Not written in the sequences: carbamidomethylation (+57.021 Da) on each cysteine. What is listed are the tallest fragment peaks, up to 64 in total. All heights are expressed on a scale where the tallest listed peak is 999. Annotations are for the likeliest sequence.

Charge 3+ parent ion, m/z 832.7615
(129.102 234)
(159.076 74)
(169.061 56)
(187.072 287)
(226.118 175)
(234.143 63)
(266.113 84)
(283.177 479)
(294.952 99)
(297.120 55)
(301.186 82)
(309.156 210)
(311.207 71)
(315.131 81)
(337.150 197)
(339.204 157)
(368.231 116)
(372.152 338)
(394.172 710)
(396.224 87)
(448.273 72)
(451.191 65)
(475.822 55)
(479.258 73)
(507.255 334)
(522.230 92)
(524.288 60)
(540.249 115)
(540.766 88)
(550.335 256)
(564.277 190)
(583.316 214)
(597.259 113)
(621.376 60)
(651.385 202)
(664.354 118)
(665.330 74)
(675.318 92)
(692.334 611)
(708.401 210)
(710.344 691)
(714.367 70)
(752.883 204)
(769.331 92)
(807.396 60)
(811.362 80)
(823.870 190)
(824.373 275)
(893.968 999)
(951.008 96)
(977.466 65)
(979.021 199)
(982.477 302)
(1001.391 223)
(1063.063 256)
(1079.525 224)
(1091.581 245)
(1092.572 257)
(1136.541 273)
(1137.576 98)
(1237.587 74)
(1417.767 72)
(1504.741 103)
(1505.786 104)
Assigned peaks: 129.102 = y1-18, 159.076 = a2, 169.061 = b2-18, 187.072 = b2, 226.118 = int. PQ, 283.177 = y3-18, 297.120 = b3-18, 301.186 = y3, 309.156 = int. GPPG, 315.131 = b3, 339.204 = int. PAGL, 372.152 = b4, 451.191 = b5-18, 522.230 = b6-18, 540.249 = b6, 550.335 = int. PGKPGL, 583.316 = y6, 597.259 = b7, 692.334 = b8-18, 710.344 = b8, 714.367 = y7, 752.883 = y16^2, 807.396 = b9, 811.362 = y8-17, 893.968 = y19^2, 977.466 = b22-17^2, 979.021 = y21^2, 982.477 = y10, 1063.063 = y23^2, 1079.525 = y11, 1091.581 = y24^2, 1136.541 = y12, 1237.587 = y13, 1417.767 = b16, 1504.741 = y16
Interpretation: GEQGPAGLPGKPGLTGPPGNMGPQGPK
Assignment confidence: 0.99
Modified residues: none; Molecular formula: C108H174N32O34S; Error: +1.4 ppm; Share of listed intensity explained: 63%; Cleavages seen: 15 of 26; Residues whose order the peaks leave open: G1-E2, P5-A6, G10-K11, P12-L14, P18-N20, G22-Q24, G25-K27

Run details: Organism(s): Homo sapiens. Digestion was done with trypsin. Fragment ions were generated by HCD.